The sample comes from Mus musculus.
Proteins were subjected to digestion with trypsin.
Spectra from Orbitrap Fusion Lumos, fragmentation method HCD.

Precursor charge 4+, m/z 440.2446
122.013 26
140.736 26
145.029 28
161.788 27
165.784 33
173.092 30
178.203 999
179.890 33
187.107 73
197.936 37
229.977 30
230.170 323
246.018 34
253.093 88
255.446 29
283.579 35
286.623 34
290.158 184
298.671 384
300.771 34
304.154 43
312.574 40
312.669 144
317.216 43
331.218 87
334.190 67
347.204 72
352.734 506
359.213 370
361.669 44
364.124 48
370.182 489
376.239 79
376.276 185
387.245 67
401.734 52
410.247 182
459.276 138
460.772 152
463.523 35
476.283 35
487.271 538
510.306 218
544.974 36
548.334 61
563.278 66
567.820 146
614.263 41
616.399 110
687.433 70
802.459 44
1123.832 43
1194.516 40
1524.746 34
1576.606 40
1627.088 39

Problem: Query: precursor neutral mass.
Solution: It is 1756.949 Da, since (m/z − 1.00728) × 4 gives that value.

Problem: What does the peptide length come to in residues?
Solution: Residues: 11.

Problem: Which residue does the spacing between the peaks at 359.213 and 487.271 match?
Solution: gap=128.058; residue=glutamine (Q); residue mass=128.059

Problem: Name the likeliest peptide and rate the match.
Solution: {"[TMT6plex]-EQHDVTN[Deamidated]ATRK[TMT6plex]": "99%"}

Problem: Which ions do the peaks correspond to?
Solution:
m/z 173.092: internal AT
m/z 230.170: cleaved tag
m/z 253.093: internal HD
m/z 304.154: b3-NH3(2+)
m/z 312.669: b3(2+)
m/z 317.216: y3(2+)
m/z 331.218: a1
m/z 352.734: y4(2+)
m/z 359.213: b1
m/z 361.669: b4-NH3(2+)
m/z 370.182: b4(2+)
m/z 376.276: y1
m/z 401.734: y5-NH3(2+)
m/z 410.247: y5(2+)
m/z 459.276: a2
m/z 460.772: y6(2+)
m/z 487.271: b2
m/z 510.306: y7(2+)
m/z 563.278: b8(2+)
m/z 567.820: y8(2+)
m/z 616.399: y3-NH3
m/z 687.433: y4-NH3
m/z 802.459: y5-NH3

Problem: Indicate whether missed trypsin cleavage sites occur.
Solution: 1, C-terminal to R10.

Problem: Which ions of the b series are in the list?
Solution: b1, b2, b3, b4 and b8.

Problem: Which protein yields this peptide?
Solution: E3 UFM1-protein ligase 1 (Ufl1, Q8CCJ3), residues 759 to 769.